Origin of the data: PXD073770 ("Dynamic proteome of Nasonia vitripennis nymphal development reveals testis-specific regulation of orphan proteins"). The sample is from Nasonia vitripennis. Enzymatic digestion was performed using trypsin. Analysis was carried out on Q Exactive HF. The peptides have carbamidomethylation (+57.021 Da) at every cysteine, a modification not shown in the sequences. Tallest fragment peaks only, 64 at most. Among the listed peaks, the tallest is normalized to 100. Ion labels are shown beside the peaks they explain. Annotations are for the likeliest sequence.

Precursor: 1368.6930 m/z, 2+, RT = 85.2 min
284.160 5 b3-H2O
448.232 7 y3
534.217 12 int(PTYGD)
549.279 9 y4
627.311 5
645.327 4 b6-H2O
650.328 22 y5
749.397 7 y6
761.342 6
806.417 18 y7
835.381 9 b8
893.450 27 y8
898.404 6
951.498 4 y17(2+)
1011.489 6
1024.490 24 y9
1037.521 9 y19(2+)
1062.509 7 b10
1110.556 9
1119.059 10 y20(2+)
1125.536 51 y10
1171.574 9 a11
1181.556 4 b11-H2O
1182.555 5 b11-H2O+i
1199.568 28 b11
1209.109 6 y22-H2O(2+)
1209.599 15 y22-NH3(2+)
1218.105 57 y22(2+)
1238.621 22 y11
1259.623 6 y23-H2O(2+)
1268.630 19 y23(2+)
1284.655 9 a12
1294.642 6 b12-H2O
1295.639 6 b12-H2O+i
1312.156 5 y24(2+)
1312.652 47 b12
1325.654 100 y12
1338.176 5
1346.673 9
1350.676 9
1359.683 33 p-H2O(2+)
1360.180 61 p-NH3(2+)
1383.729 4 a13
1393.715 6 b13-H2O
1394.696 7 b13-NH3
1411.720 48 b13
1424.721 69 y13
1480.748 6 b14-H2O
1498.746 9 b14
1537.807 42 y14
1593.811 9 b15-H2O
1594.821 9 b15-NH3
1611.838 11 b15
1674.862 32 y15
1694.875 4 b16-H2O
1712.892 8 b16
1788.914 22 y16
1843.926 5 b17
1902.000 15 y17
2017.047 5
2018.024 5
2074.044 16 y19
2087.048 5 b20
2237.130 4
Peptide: LSTPTYGDLNHLVSLTMSGVTTCLR
Reliability: 0.99
Lower-ranked matches: none
PTMs: only the fixed ones | Calculated monoisotopic mass: 2735.3622 Da | Precursor error: +3.4 ppm | Species: Nasonia vitripennis | Measured neutral mass: 2735.371 Da